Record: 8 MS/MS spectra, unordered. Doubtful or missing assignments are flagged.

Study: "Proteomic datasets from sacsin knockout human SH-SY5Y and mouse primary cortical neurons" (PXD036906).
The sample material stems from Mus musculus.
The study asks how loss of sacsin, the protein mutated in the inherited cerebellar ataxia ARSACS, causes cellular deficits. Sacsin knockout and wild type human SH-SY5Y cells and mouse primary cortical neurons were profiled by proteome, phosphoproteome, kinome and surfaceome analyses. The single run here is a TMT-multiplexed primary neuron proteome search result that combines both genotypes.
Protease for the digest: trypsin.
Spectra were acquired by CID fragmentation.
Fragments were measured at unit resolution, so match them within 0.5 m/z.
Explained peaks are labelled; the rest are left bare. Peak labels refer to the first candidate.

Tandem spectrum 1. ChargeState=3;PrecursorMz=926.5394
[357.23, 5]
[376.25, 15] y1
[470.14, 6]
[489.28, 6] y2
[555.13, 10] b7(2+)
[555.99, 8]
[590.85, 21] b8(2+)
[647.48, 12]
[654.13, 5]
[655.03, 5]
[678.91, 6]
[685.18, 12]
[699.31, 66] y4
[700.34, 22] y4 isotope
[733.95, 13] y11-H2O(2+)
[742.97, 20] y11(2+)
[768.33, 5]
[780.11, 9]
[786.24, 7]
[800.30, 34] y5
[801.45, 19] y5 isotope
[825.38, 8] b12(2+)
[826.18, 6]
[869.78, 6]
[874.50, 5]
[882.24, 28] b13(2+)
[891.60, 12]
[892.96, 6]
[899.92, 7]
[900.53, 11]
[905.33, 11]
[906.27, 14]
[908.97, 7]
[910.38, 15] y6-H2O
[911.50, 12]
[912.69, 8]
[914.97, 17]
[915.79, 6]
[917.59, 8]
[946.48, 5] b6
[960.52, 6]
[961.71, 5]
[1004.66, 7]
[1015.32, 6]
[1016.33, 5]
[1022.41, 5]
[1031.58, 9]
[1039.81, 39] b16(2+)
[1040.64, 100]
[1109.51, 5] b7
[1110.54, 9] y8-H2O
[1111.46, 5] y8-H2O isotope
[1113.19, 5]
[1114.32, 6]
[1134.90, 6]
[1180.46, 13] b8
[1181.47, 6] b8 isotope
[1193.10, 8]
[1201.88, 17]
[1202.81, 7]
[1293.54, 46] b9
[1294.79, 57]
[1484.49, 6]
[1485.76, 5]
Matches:
- (tmt)-QFVTQLYALPC(cam)VLSQTPLLK(tmt) (prob. 90%)
Formula: C124[13C]8H215N27[15N]2O33S | Monoisotopic mass: 2776.5967 Da | Precursor error: -0.1 ppm | Bond coverage: 10 of 19

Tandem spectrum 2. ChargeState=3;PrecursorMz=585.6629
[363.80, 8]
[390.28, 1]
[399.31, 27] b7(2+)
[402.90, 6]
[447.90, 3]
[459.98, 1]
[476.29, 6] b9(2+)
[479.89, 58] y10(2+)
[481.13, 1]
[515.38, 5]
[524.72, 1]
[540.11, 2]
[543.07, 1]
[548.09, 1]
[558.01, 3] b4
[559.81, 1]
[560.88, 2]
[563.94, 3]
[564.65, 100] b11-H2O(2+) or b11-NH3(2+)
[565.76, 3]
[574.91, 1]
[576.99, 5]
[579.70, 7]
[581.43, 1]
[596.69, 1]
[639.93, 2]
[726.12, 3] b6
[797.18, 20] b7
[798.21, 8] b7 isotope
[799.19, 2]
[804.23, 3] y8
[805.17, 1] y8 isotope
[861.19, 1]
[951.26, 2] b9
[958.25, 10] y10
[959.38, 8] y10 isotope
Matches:
- (tmt)-GSPSPAAPGPPAGPLPR (prob. 90%)
Formula: C76[13C]4H128N21[15N]O22 | Monoisotopic mass: 1753.9678 Da | Precursor error: -0.5 ppm | Bond coverage: 4 of 16

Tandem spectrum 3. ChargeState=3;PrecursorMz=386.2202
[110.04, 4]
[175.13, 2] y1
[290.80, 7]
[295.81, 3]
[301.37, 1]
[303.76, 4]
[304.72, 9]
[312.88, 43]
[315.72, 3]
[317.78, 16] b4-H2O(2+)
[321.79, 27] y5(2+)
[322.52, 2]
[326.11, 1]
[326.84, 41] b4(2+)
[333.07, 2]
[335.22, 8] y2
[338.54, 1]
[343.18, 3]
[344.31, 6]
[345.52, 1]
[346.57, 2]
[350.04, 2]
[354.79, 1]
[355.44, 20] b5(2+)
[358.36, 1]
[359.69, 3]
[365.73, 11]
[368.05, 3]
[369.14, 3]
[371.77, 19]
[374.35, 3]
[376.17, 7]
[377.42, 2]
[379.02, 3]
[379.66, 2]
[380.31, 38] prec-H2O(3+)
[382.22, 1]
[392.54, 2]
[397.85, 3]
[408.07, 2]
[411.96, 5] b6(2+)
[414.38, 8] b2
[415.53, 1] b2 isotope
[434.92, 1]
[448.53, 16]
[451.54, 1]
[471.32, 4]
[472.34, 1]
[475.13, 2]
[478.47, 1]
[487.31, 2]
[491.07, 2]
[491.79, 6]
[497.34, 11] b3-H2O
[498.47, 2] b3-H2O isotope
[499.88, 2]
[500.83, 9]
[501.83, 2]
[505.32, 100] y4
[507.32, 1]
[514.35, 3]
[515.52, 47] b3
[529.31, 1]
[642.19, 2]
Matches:
- (tmt)-IATHGLC(cam)R (prob. 99%)
Formula: C46[13C]4H86N15[15N]O13S | Monoisotopic mass: 1155.6386 Da | Precursor error: +0.2 ppm | Bond coverage: 6 of 7

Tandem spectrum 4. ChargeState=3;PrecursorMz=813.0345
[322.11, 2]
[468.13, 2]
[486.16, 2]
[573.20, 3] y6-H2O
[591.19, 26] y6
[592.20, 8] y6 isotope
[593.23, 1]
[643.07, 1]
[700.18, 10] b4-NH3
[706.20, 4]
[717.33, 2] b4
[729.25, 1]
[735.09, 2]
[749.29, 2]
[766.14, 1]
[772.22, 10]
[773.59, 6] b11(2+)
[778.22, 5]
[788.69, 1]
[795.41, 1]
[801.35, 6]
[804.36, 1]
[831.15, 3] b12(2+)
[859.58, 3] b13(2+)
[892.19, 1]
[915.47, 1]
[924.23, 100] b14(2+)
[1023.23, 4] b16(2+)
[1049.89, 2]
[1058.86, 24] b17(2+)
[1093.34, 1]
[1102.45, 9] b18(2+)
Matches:
- (tmt)-MQDIPEETESRDGEPTASES (prob. 90%)
Formula: C95[13C]4H158N25[15N]O43S | Monoisotopic mass: 2436.0801 Da | Precursor error: +0.6 ppm | Bond coverage: 8 of 19

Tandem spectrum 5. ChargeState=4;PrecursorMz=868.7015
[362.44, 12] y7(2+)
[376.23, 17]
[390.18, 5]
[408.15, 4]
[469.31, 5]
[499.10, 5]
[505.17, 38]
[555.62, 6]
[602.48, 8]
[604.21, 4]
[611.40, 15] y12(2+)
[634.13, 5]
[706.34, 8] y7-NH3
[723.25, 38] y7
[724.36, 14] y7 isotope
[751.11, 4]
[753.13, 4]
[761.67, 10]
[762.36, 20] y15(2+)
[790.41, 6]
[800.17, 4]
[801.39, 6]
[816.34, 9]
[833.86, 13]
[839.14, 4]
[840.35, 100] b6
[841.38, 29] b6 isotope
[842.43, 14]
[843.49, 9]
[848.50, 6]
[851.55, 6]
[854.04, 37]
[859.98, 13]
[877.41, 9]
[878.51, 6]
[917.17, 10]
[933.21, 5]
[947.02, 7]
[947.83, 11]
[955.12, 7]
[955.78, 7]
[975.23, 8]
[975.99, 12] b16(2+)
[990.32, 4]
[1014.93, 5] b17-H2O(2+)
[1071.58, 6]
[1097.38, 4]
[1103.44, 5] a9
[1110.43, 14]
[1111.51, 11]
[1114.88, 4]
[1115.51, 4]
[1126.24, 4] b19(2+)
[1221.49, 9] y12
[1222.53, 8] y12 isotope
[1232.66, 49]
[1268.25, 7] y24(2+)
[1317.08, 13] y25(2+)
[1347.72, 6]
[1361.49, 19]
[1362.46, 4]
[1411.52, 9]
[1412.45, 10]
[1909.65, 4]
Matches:
- (tmt)-SETPPVPPPPPYLANYPGFPENGTPGPPISR (prob. 60%)

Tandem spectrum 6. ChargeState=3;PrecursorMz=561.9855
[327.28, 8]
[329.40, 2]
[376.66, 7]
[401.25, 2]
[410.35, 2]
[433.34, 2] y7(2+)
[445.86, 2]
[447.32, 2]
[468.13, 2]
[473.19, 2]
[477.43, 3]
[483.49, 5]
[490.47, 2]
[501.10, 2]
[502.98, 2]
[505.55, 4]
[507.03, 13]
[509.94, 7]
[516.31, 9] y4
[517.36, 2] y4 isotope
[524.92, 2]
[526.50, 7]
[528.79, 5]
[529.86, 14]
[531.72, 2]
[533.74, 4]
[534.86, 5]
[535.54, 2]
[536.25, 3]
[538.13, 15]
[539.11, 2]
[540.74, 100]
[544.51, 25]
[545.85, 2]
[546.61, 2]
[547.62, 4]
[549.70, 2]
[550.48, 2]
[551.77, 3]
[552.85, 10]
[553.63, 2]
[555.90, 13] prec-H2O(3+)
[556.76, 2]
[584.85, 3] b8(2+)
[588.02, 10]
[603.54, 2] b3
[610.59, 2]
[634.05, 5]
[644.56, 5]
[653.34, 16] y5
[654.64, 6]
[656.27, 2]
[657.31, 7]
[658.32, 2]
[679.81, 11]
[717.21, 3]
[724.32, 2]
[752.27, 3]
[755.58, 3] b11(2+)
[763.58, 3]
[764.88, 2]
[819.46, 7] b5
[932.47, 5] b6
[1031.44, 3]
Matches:
- (tmt)-M(ox)IISELVHNNLR (prob. 99%)
Formula: C70[13C]4H127N20[15N]O21S | Monoisotopic mass: 1682.9341 Da | Precursor error: +0.4 ppm | Bond coverage: 6 of 11

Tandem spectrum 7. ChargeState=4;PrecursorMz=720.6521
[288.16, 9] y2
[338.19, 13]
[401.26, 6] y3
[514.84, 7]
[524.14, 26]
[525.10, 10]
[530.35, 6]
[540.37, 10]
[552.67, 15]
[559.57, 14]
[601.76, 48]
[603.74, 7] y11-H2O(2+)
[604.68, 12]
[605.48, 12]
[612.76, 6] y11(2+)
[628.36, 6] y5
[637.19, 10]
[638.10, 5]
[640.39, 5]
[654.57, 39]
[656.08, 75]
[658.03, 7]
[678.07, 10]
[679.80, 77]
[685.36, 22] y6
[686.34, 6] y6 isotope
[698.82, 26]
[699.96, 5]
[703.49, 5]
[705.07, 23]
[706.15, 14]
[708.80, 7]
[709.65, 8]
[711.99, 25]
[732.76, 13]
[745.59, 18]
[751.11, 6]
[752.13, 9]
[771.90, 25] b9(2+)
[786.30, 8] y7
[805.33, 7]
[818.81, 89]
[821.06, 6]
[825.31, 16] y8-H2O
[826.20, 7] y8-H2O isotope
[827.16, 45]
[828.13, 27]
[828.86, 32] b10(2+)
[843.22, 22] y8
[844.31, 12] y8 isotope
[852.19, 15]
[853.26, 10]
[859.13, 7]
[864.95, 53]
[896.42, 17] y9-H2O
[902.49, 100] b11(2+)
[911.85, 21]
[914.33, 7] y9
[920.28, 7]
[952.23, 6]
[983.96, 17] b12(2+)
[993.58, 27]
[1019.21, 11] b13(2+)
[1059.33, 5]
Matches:
- (tmt)-K(tmt)IQVPNC(cam)DEIFYAGTGNLLLR (prob. 99%)
Formula: C124[13C]8H213N31[15N]2O36S | Monoisotopic mass: 2878.5781 Da | Precursor error: +0.4 ppm | Bond coverage: 10 of 20

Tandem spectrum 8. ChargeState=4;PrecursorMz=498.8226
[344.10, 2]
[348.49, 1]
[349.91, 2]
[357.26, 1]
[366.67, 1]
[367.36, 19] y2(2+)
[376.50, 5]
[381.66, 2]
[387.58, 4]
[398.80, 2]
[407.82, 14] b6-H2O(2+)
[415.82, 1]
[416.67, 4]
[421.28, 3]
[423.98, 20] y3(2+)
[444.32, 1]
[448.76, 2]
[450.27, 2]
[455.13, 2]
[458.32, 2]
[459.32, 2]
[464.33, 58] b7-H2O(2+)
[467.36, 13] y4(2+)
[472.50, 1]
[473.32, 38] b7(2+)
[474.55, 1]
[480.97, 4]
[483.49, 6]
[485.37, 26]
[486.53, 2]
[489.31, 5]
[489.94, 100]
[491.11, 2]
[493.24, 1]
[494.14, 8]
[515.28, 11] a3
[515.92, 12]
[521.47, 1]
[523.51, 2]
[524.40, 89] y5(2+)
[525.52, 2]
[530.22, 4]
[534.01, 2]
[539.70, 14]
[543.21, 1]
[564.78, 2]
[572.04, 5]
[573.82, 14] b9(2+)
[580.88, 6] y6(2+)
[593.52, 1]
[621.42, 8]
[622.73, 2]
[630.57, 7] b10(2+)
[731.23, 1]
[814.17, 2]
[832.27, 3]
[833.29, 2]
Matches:
- (tmt)-SLLTSTINSIK(tmt)K(tmt) (prob. 99%)
Formula: C81[13C]12H165N18[15N]3O25 | Monoisotopic mass: 1991.2599 Da | Precursor error: +0.7 ppm | Bond coverage: 5 of 11